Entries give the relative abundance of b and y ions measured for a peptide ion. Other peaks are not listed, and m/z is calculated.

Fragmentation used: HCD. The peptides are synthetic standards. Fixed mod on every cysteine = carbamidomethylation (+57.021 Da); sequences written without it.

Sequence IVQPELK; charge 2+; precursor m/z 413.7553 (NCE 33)
147.113 : 80 (y1), 213.160 : 35 (b2), 260.197 : 47 (y2), 389.239 : 9 (y3), 486.292 : 100 (y4), 614.351 : 33 (y5), 713.419 : 44 (y6)

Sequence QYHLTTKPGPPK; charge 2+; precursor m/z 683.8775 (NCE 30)
147.113 : 7 (y1), 341.218 : 13 (y3), 429.188 : 32 (b3), 495.293 : 37 (y5), 538.317 : 100 (y10++), 619.848 : 10 (y11++), 724.435 : 12 (y7), 825.483 : 71 (y8),
938.567 : 50 (y9), 1075.626 : 26 (y10)

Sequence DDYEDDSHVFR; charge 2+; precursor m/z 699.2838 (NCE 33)
175.119 : 50 (y1), 231.061 : 44 (b2), 322.187 : 66 (y2), 380.690 : 6 (y6++), 394.124 : 17 (b3), 421.256 : 39 (y3), 438.204 : 14 (y7++), 502.725 : 14 (y8++),
523.167 : 7 (b4), 558.315 : 34 (y4), 584.257 : 28 (y9++), 641.770 : 6 (y10++), 645.347 : 75 (y5), 760.374 : 48 (y6), 875.401 : 100 (y7), 977.312 : 6 (b8),
1004.443 : 64 (y8), 1076.380 : 3 (b9), 1167.506 : 15 (y9)

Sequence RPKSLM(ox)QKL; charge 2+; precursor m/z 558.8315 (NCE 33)
254.161 : 16 (b2), 260.197 : 50 (y2), 382.256 : 12 (b3), 429.237 : 21 (b7++), 469.288 : 14 (b4), 493.284 : 100 (b8++), 535.291 : 10 (y4), 582.372 : 19 (b5),
729.408 : 49 (b6), 857.466 : 46 (b7)

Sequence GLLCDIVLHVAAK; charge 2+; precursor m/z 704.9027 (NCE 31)
147.113 : 22 (y1), 171.113 : 52 (b2), 218.150 : 22 (y2), 284.197 : 44 (b3), 289.187 : 39 (y3), 369.237 : 1 (y7++), 388.255 : 29 (y4), 425.779 : 3 (y8++),
444.228 : 6 (b4), 483.293 : 2 (y9++), 511.279 : 3 (b9++), 525.314 : 57 (y5), 559.254 : 15 (b5), 563.308 : 64 (y10++), 619.850 : 60 (y11++), 638.398 : 66 (y6),
672.339 : 12 (b6), 676.392 : 6 (y12++), 737.467 : 84 (y7), 771.407 : 8 (b7), 850.551 : 46 (y8), 884.491 : 3 (b8), 965.578 : 92 (y9), 1021.550 : 19 (b9),
1120.618 : 12 (b10), 1125.609 : 100 (y10), 1191.655 : 8 (b11), 1238.693 : 21 (y11), 1262.693 : 7 (b12)

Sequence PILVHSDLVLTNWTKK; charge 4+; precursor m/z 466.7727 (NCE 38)
147.113 : 18 (y1), 211.144 : 31 (b2), 275.208 : 22 (y2), 280.681 : 7 (b5++), 324.228 : 21 (b3), 338.692 : 2 (y5++), 376.255 : 27 (y3), 381.711 : 100 (b7++),
389.216 : 2 (y6++), 423.297 : 10 (b4), 438.253 : 34 (b8++), 445.758 : 2 (y7++), 487.787 : 5 (b9++), 544.329 : 3 (b10++), 560.355 : 7 (b5), 562.335 : 24 (y4),
676.378 : 18 (y5), 762.414 : 27 (b7), 777.425 : 19 (y6), 875.499 : 33 (b8), 890.509 : 9 (y7), 974.567 : 12 (b9), 989.578 : 3 (y8), 1087.651 : 2 (b10)

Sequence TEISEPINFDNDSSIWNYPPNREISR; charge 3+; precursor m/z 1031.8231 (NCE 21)
175.119 : 1 (y1), 231.098 : 71 (b2), 344.182 : 35 (b3), 375.235 : 1 (y3), 431.214 : 12 (b4), 484.767 : 10 (y8++), 560.256 : 30 (b5), 566.299 : 2 (y9++),
657.309 : 2 (b6), 716.360 : 4 (y11++), 770.393 : 5 (b7), 772.902 : 2 (y12++), 859.934 : 4 (y14++), 884.436 : 3 (b8), 917.448 : 4 (y15++), 974.469 : 8 (y16++),
1031.983 : 47 (y17++), 1105.517 : 8 (y18++), 1146.531 : 2 (b10), 1162.538 : 19 (y19++), 1219.080 : 4 (y20++), 1267.607 : 100 (y21++), 1332.128 : 10 (y22++), 1375.644 : 23 (y23++),
1432.186 : 6 (y24++)

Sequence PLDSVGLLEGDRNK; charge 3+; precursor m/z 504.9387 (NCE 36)
147.113 : 4 (y1), 209.132 : 3 (y3++), 211.144 : 13 (b2), 261.156 : 3 (y2), 295.156 : 3 (y5++), 326.171 : 40 (b3), 359.678 : 5 (y6++), 413.203 : 14 (b4),
416.220 : 8 (y7++), 417.257 : 21 (y3), 472.762 : 3 (y8++), 501.272 : 10 (y9++), 532.284 : 5 (y4), 550.807 : 5 (y10++), 569.293 : 21 (b6), 589.305 : 82 (y5),
594.323 : 5 (y11++), 651.836 : 7 (y12++), 682.377 : 6 (b7), 708.378 : 2 (y13++), 718.348 : 100 (y6), 831.432 : 61 (y7), 944.516 : 13 (y8), 1001.537 : 47 (y9),
1100.606 : 5 (y10), 1187.638 : 2 (y11)

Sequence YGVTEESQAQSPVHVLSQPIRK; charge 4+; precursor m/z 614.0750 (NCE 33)
147.113 : 5 (y1), 221.092 : 58 (b2), 257.179 : 12 (y4++), 303.214 : 5 (y2), 320.160 : 18 (b3), 359.889 : 1 (y9+++), 364.724 : 2 (y6++), 416.298 : 3 (y3),
421.208 : 20 (b4), 425.263 : 8 (y11+++), 454.273 : 4 (y12+++), 470.801 : 2 (y8++), 513.351 : 63 (y4), 539.330 : 45 (y9++), 550.251 : 13 (b5), 588.864 : 5 (y10++),
592.336 : 4 (y16+++), 637.391 : 66 (y11++), 641.409 : 9 (y5), 679.293 : 17 (b6), 680.907 : 100 (y12++), 728.441 : 33 (y6), 744.936 : 42 (y13++), 766.325 : 10 (b7),
780.454 : 93 (y14++), 841.525 : 38 (y7), 844.484 : 12 (y15++), 888.000 : 23 (y16++), 894.384 : 10 (b8), 940.594 : 17 (y8), 952.521 : 18 (y17++), 965.421 : 4 (b9),
1017.042 : 3 (y18++), 1067.566 : 3 (y19++), 1077.653 : 13 (y9), 1273.774 : 8 (y11), 1360.806 : 3 (y12)